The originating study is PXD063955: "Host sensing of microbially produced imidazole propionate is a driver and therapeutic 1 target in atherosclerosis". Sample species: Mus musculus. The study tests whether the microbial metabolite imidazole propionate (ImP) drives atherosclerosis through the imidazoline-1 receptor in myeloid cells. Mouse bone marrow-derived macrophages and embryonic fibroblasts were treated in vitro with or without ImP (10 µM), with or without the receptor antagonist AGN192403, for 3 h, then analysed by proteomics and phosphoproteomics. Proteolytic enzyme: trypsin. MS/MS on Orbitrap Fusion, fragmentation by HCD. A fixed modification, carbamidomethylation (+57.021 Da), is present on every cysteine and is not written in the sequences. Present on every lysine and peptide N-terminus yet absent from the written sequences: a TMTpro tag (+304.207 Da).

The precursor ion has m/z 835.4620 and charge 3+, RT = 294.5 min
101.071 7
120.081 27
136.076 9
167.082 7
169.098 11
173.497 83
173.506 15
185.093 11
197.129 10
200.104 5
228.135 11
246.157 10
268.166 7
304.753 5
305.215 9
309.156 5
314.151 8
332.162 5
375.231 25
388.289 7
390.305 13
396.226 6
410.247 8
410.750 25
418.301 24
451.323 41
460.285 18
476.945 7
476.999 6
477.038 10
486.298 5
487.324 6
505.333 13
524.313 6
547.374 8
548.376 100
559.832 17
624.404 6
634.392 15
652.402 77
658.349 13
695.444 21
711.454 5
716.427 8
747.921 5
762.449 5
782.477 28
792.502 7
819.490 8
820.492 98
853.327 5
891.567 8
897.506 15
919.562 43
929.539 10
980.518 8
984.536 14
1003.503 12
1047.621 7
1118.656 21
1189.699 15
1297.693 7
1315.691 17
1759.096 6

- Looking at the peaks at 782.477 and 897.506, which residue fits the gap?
  Delta = 115.029; match: asparagine (N) with deamidation (residue mass 115.027).

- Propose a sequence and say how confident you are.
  {"ISFPAVQAAPSFSN[Deamidated]SFPK": "near certain"}

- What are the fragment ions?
  Q immonium = 101.071, F immonium = 120.081, int(PS-H2O) = 167.082, int(PA) = 169.098, int(PS) = 185.093, int(QA) = 200.104, int(VQ) = 228.135, int(PAV) = 268.166, intact tag = 305.215, int(SFP-H2O) = 314.151, int(SFP) = 332.162, a1+ = 390.305, int(PAVQ) = 396.226, b1+ = 418.301, y1+ = 451.323, b2-H2O+ = 487.324, b2+ = 505.333, y2+ = 548.376, a3+ = 624.404, b3-H2O+ = 634.392, b3+ = 652.402, y9++ = 658.349, y3+ = 695.444, y4+ = 782.477, a5+ = 792.502, b5+ = 820.492, a6+ = 891.567, y5+ = 897.506, b6+ = 919.562, y6+ = 984.536, b7+ = 1047.621, b8+ = 1118.656, b9+ = 1189.699, y9-H2O+ = 1297.693, y9+ = 1315.691

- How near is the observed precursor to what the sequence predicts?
  Calculated m/z: 835.4609; error: +1.3 ppm.

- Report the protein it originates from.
  Tryptophan--tRNA ligase, cytoplasmic (Wars1, P32921), residues 282 to 299.